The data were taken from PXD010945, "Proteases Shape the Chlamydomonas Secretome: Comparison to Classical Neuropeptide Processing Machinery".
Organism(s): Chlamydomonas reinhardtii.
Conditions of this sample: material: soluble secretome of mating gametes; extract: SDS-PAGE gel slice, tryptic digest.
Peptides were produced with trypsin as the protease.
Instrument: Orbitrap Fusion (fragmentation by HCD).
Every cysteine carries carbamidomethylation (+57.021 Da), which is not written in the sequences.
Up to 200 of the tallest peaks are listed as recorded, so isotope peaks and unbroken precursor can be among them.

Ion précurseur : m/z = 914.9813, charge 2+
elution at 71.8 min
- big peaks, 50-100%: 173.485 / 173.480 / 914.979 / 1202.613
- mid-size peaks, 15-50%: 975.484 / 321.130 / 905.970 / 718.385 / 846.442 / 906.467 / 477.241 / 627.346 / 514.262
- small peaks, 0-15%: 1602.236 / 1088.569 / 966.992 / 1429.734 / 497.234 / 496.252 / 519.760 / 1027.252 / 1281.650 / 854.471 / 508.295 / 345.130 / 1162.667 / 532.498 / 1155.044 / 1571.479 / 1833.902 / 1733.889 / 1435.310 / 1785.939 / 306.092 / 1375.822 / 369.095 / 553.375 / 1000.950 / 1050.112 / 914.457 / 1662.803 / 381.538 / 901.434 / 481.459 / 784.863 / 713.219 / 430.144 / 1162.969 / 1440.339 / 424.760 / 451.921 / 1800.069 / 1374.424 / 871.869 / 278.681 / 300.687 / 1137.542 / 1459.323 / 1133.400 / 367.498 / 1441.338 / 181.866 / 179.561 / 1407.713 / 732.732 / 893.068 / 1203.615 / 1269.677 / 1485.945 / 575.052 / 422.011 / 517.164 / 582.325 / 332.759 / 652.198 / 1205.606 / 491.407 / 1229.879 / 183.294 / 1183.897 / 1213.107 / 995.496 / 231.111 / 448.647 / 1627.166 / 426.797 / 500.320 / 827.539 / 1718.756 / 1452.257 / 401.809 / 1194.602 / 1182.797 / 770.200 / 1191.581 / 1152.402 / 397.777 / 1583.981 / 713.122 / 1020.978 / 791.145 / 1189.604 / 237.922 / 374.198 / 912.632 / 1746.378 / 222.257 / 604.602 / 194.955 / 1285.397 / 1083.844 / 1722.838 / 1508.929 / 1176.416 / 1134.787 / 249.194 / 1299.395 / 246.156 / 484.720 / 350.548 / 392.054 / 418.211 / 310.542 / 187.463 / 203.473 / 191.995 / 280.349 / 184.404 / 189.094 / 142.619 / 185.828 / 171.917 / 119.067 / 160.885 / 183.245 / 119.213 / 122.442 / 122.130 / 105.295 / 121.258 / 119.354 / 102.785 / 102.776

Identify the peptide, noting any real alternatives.
LGTQNINIEQQINTSR (0.99)

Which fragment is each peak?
{"477.241": "y4", "718.385": "y6", "846.442": "y7", "975.484": "y8", "1088.569": "y9", "1202.613": "y10", "1429.734": "y12", "514.262": "b5", "627.346": "b6", "854.471": "b8", "496.252": "b5-H2O", "497.234": "b5-NH3", "905.970": "prec-H2O 2+", "914.979": "prec 2+", "906.467": "prec-H2O 2+ M+1", "1203.615": "y10 M+1"}

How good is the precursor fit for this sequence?
The theoretical m/z is 914.9792, which gives an error of +2.3 ppm.

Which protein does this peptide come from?
Phosphoglycerate dehydrogenase (CHLRE_07g344400v5, A0A2K3DKV5), residues 435 to 450.